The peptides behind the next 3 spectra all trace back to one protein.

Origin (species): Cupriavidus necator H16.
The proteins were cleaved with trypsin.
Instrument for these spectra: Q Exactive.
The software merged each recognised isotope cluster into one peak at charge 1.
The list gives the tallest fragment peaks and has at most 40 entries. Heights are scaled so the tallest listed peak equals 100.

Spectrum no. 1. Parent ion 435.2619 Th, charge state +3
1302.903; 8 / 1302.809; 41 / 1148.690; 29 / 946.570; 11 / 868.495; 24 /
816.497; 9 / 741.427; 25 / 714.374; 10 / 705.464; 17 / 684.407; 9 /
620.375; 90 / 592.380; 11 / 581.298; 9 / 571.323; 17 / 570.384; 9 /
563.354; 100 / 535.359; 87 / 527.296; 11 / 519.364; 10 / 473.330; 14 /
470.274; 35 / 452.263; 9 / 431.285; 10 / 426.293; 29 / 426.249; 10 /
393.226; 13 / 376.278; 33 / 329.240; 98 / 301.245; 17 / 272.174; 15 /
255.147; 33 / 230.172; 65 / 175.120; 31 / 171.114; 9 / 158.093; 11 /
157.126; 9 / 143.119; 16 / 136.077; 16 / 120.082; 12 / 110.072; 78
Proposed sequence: (+229.16)-VPHGLTPTPR - 0.99
Identified fragments: 110.072 immonium H, 143.119 internal GL-CO, 158.093 y1-NH3, 171.114 internal GL, 175.120 y1, 230.172 intact tag, 255.147 y2-NH3, 272.174 y2, 301.245 a1, 329.240 b1, 426.293 b2, 452.263 y4-H2O, 470.274 y4, 535.359 a3, 563.354 b3, 571.323 y5, 592.380 a4, 620.375 b4, 684.407 y6, 741.427 y7, 816.497 b6-H2O

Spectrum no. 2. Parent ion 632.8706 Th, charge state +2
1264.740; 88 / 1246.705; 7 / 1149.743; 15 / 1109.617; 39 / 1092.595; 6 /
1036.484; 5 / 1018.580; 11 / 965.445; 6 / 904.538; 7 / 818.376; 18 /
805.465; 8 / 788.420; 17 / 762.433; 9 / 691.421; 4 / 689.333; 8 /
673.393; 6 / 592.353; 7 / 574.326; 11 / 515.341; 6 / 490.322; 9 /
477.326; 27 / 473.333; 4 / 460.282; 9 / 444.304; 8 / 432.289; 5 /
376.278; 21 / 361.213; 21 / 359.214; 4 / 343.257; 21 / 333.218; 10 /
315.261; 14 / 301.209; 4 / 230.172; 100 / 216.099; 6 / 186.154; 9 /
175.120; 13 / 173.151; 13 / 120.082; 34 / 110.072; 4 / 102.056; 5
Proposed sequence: (+229.16)-MVNVDTK(+229.16) - 0.99
Identified fragments: 230.172 intact tag, 333.218 a1, 361.213 b1, 376.278 y1, 432.289 a2, 460.282 b2, 477.326 y2, 574.326 b3, 592.353 y3, 673.393 b4, 691.421 y4, 788.420 b5, 805.465 y5, 904.538 y6, 1264.740 precursor

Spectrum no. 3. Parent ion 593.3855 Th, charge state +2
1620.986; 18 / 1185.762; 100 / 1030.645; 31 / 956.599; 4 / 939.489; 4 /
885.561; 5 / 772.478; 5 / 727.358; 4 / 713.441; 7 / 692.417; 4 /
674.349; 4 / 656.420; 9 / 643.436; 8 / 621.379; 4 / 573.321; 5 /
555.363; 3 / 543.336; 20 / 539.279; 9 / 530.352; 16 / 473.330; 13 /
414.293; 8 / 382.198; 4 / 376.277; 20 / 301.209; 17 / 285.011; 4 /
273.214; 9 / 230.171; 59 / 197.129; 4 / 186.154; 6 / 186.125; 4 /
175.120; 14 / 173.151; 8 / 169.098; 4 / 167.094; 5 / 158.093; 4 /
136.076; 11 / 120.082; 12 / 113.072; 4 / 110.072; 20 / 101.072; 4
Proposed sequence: (+229.16)-ALELGPK(+229.16) - 0.99
Identified fragments: 230.171 intact tag, 273.214 a1, 301.209 b1, 376.277 y1, 414.293 b2, 473.330 y2, 530.352 y3, 543.336 b3, 643.436 y4, 656.420 b4, 713.441 b5, 772.478 y5, 885.561 y6, 1185.762 precursor

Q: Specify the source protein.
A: LysR family transcriptional regulator (phcA, Q0K702).

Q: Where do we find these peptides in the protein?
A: MVNVDTK (1-7), VPHGLTPTPR (54-63), ALELGPK (64-70).

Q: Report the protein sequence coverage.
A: 7% coverage, from 24 of 331 residues.